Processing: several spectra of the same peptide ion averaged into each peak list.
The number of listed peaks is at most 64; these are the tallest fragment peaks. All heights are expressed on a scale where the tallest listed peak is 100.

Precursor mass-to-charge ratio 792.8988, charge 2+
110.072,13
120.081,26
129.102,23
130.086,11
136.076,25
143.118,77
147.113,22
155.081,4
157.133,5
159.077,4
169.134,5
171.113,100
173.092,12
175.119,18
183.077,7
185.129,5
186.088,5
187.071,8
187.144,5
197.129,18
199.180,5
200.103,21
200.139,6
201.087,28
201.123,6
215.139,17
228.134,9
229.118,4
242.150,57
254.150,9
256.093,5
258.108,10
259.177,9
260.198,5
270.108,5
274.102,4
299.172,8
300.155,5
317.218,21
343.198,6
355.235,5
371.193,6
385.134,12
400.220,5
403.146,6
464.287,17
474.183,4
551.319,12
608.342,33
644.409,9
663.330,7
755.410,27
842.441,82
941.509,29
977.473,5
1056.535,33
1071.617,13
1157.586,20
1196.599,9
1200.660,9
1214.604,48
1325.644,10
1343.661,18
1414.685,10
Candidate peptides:
1. GLAQ[+0.9840]GTDVSFGSFGLK (99%)
Molecular formula: C71H109N17O24
Backbone bonds with an ion: 14 of 15
From protein: Large ribosomal subunit protein uL16 (rplP, P0ADY7)
Residues: 19-34
Organism: Escherichia coli
Fragment annotation:
120.081 Imm-F
129.102 y1-H2O
130.086 y1-NH3
143.118 a2
147.113 y1
157.133 internal LA-CO
159.077 internal GT
171.113 b2
173.092 internal AQ[+0.9840]-CO
185.129 internal LA
187.071 internal Q[+0.9840]G
201.087 internal AQ[+0.9840]
242.150 b3
256.093 internal GTD-H2O
258.108 internal AQ[+0.9840]G
260.198 y2
274.102 internal GTD
317.218 y3
343.198 a4
371.193 b4
403.146 internal Q[+0.9840]GTD
464.287 y4
551.319 y5
608.342 y6
755.410 y7
842.441 y8
941.509 y9
1056.535 y10
1157.586 y11
1196.599 y12-H2O
1214.604 y12
1414.685 y14

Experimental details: The sample was prepared from Escherichia coli. Ion dissociation was performed by HCD.